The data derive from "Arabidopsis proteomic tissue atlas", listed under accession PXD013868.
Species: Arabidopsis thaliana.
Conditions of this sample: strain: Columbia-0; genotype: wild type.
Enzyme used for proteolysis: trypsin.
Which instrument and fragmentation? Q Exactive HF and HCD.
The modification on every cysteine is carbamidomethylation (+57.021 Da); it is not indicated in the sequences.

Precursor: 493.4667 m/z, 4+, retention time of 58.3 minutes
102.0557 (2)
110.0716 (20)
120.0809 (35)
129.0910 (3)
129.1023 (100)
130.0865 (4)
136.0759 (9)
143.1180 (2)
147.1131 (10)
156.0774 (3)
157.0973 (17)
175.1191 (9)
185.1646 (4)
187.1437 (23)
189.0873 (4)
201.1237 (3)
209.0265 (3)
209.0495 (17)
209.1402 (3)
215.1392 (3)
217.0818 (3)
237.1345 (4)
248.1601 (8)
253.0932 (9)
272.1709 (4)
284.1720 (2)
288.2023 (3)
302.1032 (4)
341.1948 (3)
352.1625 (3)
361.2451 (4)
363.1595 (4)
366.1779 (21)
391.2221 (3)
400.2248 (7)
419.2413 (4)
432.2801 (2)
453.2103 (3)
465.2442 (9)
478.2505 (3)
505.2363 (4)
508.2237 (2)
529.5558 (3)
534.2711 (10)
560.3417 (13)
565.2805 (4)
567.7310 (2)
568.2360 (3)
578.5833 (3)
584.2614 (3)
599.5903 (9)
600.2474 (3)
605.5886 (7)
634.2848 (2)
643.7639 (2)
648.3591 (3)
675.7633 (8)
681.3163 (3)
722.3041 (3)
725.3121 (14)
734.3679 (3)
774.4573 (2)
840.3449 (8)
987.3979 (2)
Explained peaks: 102.0557 = imm. E, 110.0716 = imm. H, 120.0809 = imm. F, 129.1023 = a2, 130.0865 = y1-NH3, 147.1131 = y1, 157.0973 = b2, 189.0873 = SE-CO internal, 209.1402 = HV-CO internal, 217.0818 = SE internal, 237.1345 = HV internal, 253.0932 = DH internal, 284.1720 = y2, 341.1948 = y3, 352.1625 = DHV internal, 363.1595 = y6²⁺, 366.1779 = LDH internal, 453.2103 = HVSE internal, 465.2442 = VLDH internal, 478.2505 = y4, 529.5558 = y13³⁺, 565.2805 = y5, 567.7310 = y9²⁺, 568.2360 = y9²⁺ iso1, 605.5886 = y15³⁺, 643.7639 = y11-CH4SO²⁺, 675.7633 = y11²⁺, 725.3121 = y6, 840.3449 = y7, 987.3979 = y8
Hits:
- GVLDHVSEM(+15.99)FDCSHGHK [99%]
Modifications: oxidation on M9
Chemical formula: C82H123N25O28S2
Backbone bonds with an ion: 12 of 16
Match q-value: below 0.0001
Source protein: Heavy metal-associated isoprenylated plant protein 26 (HIPP26, Q9SZN7)
Order not fixed by the main ion series: G1-V2, L3-D4, H5-V6, S7-E8